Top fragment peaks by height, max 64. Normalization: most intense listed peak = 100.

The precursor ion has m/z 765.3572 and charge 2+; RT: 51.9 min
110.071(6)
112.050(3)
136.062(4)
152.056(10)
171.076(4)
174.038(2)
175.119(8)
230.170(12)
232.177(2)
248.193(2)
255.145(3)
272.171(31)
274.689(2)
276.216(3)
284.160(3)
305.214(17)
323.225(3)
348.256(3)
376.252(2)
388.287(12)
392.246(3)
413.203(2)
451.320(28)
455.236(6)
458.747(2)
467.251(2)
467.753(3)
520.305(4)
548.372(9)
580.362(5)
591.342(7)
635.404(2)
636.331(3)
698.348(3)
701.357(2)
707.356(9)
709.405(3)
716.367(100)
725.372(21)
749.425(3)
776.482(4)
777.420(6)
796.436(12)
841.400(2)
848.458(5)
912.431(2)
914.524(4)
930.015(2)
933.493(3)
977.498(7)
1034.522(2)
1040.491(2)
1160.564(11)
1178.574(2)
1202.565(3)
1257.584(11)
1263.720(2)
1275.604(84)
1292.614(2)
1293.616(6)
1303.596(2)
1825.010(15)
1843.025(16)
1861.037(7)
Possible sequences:
1. [TMTpro]-SQAWAEGGS[Phospho]PR	99%
Modified residues: a TMTpro tag on the N-terminus and phosphorylation on S9
Theoretical neutral mass: 1528.6996 Da
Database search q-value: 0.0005
Source protein: Junction-mediating and -regulatory protein (Jmy, Q9QXM1)
Residues: 100-110
Neutral mass: 1528.700 Da
Order not fixed by the main ion series: G8-S9
Assigned peaks: y1 = 175.119, y2-NH3 = 255.145, y2 = 272.171, whole tag = 305.214, b1 = 392.246, y5-H3PO4 = 455.236, b2 = 520.305, b3 = 591.342, precursor-H3PO4^2+ = 716.367, a4 = 749.425, b4 = 777.420, y8-H3PO4 = 841.400, b5 = 848.458, y9-H3PO4 = 912.431, b6 = 977.498, b7 = 1034.522, y10-H3PO4 = 1040.491, b9-H3PO4 = 1160.564

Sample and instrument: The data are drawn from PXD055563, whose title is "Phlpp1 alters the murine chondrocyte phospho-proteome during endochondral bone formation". The sample analysed here came from Mus musculus. Experimental condition: material: chondrocytes; extract: phosphopeptide enriched (Fe-NTA); fraction: 02. For digestion, trypsin was used. The experiment used Orbitrap Fusion Lumos as its mass spectrometer.